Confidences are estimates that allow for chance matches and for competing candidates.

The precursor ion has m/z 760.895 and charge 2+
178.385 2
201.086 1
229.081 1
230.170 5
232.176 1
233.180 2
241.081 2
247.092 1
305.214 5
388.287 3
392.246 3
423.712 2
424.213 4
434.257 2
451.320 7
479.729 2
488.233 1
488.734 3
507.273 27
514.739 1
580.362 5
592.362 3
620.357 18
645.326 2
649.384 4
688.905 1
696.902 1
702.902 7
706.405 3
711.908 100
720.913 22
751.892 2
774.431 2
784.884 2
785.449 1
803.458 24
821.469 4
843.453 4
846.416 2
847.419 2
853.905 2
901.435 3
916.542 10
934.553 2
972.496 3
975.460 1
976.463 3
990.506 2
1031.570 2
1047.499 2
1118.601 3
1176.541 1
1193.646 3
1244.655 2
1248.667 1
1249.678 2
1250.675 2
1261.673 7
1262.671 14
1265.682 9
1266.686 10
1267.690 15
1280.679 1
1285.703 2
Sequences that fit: {"(tmtpro)-SDLPGS(ph)EK(tmtpro)": "high, 99%"}
PTMs: a TMTpro tag on the N-terminus, phosphorylation on S6 and a TMTpro tag on K8; Explained intensity: 58%; Bonds covered: 6 of 7; From protein: Na(+)/H(+) exchange regulatory cofactor NHE-RF2 (Nherf2, Q9JHL1)
Assignments:
178.385 2 n/a
201.086 1 n/a
229.081 1 n/a
230.170 5 n/a
232.176 1 n/a
233.180 2 n/a
241.081 2 n/a
247.092 1 n/a
305.214 5 cleaved tag
388.287 3 n/a
392.246 3 b1
423.712 2 n/a
424.213 4 n/a
434.257 2 n/a
451.320 7 y1
479.729 2 n/a
488.233 1 n/a
488.734 3 n/a
507.273 27 b2
514.739 1 n/a
580.362 5 y2
592.362 3 a3
620.357 18 b3
645.326 2 n/a
649.384 4 y3-H3PO4
688.905 1 n/a
696.902 1 n/a
702.902 7 n/a
706.405 3 y4-H3PO4
711.908 100 precursor-H3PO4(2+)
720.913 22 n/a
751.892 2 precursor-H2O(2+)
774.431 2 b5
784.884 2 n/a
785.449 1 n/a
803.458 24 y5-H3PO4
821.469 4 n/a
843.453 4 b6-H3PO4
846.416 2 n/a
847.419 2 n/a
853.905 2 n/a
901.435 3 y5
916.542 10 y6-H3PO4
934.553 2 n/a
972.496 3 b7-H3PO4
975.460 1 n/a
976.463 3 n/a
990.506 2 n/a
1031.570 2 y7-H3PO4
1047.499 2 n/a
1118.601 3 n/a
1176.541 1 n/a
1193.646 3 n/a
1244.655 2 n/a
1248.667 1 n/a
1249.678 2 n/a
1250.675 2 n/a
1261.673 7 n/a
1262.671 14 n/a
1265.682 9 n/a
1266.686 10 n/a
1267.690 15 n/a
1280.679 1 n/a
1285.703 2 n/a

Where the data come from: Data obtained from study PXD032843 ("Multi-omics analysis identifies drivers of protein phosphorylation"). Taxon: Mus musculus. The sample: strain: Collaborative Cross strains (mixed in multiplex); material: kidney; treatment: fasted 6 hours; extract: Fe-NTA phosphopeptide enrichment; multiplexed samples: male and female mice of 58 Collaborative Cross strains plus pooled reference. Enzyme: trypsin. Note that fragmentation was by HCD.